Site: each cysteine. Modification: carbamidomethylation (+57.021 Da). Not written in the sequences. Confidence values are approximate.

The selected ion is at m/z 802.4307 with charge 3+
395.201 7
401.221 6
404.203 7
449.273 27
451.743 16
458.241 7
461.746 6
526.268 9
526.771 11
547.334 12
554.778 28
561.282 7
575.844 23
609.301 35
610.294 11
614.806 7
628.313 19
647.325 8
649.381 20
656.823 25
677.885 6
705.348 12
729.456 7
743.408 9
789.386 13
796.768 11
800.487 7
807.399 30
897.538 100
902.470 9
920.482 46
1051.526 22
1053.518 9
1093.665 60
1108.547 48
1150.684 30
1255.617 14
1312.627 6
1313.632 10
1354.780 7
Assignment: HVSGVEPTIMGFGPVPAIENLLK - 50%; alternatively HVSGVEPTLMGFGPVPAIENLLK - 50%
The sequence fits with Ile and with Leu.
Measured neutral mass: 2404.270 Da
Annotated peaks (first sequence):
ion	m/z
y_6+	729.456
y_7+	800.487
y_8+	897.538
y_8++	449.273
y_10+	1093.665
y_10++	547.334
y_11+	1150.684
y_11++	575.844
y_12++	649.381
y_13+	1354.780
y_13++	677.885
y_14++	743.408
b_6+	609.301
b_8+	807.399
b_8++	404.203
b_9+	920.482
b_10+	1051.526
b_10++	526.268
b_11+	1108.547
b_11++	554.778
b_12+	1255.617
b_12++	628.313
b_13+	1312.627
b_13++	656.823
b_14++	705.348
b_8-H2O+	789.386
b_8-H2O++	395.201
b_9-H2O+	902.470
b_9-H2O++	451.743
p-NH3+++	796.768
internal-FGPV	401.221
internal-PTIMGF	647.325
b_10++ isotope	526.771

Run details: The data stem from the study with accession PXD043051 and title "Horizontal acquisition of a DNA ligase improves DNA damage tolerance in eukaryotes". The sample analysed here came from Adineta vaga. Recorded for this sample: material: whole animal soluble protein extract. The protease here was trypsin. The mass spectrometer was timsTOF Pro.